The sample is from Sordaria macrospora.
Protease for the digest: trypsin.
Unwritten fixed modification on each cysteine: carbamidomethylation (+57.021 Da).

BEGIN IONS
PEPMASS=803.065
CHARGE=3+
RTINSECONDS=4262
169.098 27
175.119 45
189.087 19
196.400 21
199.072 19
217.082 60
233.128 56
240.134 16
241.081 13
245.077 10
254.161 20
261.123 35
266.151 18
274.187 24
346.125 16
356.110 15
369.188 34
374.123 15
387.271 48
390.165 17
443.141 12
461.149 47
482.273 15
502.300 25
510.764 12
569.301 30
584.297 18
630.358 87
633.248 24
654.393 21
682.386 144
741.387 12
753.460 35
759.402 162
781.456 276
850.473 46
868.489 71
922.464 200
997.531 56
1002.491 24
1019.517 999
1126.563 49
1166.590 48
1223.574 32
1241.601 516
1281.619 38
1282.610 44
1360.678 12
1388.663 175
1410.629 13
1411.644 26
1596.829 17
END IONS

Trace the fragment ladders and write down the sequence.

A neutral mass of 2406.173 Da follows from the precursor at m/z 803.065 with charge 3+.

Reading the y ions from the C-terminus, with water plus a proton (19.018) as the start:
y1 175.119: +156.101 = R
y2 274.187: +99.068 = V
y3 387.271: +113.084 = L/I
y4 502.300: +115.029 = D
y5 630.358: +128.058 = Q
y6 759.402: +129.044 = E
y7 922.464: +163.062 = Y
y8 1019.517: +97.053 = P
y9 1166.590: +147.073 = F
y10 1281.619: +115.029 = D
Gap between the last y ion and the whole peptide (MH+): 1125.56 = residues not identified by this step

b series read N-terminus first; origin at a proton (1.007):
b2 254.161: +253.154 = maybe P + R; order not shown
b3 369.188: +115.027 = D
b4 482.273: +113.085 = L/I
b5 569.301: +87.028 = S
b6 682.386: +113.085 = L/I
b7 781.456: +99.070 = V
b8 868.489: +87.033 = S
b9 997.531: +129.042 = E
b11 1241.601: +244.070 = maybe D + E, or M(+15.99) + P; order not shown
b12 1388.663: +147.062 = F

Given the precursor mass, the b ion at 997.531 and the y ion at 1281.619 break bonds that are 129.04 apart: E

What the steps support is {253.154}DLSLVSEEDFPYEQDLVR; they leave the rest open. L = Leu or Ile.

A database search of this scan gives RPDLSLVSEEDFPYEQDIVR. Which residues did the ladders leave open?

RP accounts for the 253.154 gap (calc. 253.154).
Whole peptide: calculated 2406.170 Da, measured 2406.173.

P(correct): 99%
Ion assignments:
1019.517 → y8
1241.601 → b11
781.456 → b7
922.464 → y7
1388.663 → b12
759.402 → y6
682.386 → b6
630.358 → y5
868.489 → b8
217.082 → int SE
997.531 → b9
233.128 → b4-NH3(2+)
1166.590 → y9
387.271 → y3
461.149 → int SEED
850.473 → b8-H2O
175.119 → y1
1281.619 → y10
261.123 → int PY
753.460 → a7
369.188 → b3
569.301 → b5
502.300 → y4
633.248 → int PYEQD
1002.491 → y8-NH3
274.187 → y2
654.393 → a6
254.161 → b2
199.072 → int SE-H2O
189.087 → int SE-CO
390.165 → int PYE
346.125 → int SEE
482.273 → b4
1360.678 → a12
741.387 → y6-H2O
245.077 → int ED